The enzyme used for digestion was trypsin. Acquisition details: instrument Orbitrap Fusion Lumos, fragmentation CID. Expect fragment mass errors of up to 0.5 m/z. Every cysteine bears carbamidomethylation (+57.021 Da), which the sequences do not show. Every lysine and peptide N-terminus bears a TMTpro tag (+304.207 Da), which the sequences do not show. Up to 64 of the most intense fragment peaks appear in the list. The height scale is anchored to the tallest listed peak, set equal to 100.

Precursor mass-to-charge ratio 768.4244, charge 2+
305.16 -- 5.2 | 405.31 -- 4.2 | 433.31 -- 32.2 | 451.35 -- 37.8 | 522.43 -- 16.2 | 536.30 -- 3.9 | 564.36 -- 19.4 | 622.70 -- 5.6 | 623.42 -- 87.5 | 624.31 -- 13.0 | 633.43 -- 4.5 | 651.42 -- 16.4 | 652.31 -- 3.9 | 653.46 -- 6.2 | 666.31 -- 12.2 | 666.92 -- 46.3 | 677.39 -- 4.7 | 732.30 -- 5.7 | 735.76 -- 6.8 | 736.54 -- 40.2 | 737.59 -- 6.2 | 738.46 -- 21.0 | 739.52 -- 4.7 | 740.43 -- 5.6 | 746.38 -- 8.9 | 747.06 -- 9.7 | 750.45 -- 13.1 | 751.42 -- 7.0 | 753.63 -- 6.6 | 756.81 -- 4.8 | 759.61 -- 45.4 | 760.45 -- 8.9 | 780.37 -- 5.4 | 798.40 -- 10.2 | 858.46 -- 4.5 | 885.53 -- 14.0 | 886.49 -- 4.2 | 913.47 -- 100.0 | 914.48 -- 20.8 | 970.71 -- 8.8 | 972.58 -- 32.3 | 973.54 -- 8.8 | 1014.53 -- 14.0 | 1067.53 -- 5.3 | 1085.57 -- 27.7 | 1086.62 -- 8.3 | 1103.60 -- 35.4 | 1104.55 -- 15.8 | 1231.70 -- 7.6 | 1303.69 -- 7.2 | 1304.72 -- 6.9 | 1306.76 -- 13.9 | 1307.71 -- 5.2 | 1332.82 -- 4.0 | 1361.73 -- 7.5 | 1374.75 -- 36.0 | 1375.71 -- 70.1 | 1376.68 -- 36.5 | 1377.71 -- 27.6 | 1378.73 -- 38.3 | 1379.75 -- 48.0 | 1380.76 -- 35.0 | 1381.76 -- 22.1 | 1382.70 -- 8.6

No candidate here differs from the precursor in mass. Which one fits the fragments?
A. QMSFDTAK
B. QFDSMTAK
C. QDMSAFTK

Selected: A, QMSFDTAK.

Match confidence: high, 99%
Labelled peaks: b_5 = 913.47, y_3 or a_3 = 623.42, prec-H2O++ = 759.61, y_1 = 451.35, y_7 = 1103.60, y_6 = 972.58, b_1 = 433.31, b_7 = 1085.57, y_4 = 738.46, b_5 iso1 = 914.48, b_2 = 564.36, b_3 = 651.42, y_2 = 522.43, y_7 iso1 = 1104.55, y_5 = 885.53, b_6 = 1014.53, b_4 = 798.40, y_6 iso1 = 973.54, b_4-H2O = 780.37, b_7-H2O = 1067.53, y_4 iso1 = 739.52, b_3-H2O = 633.43, a_1 = 405.31, y_5 iso1 = 886.49, a_2 = 536.30, b_3 iso1 = 652.31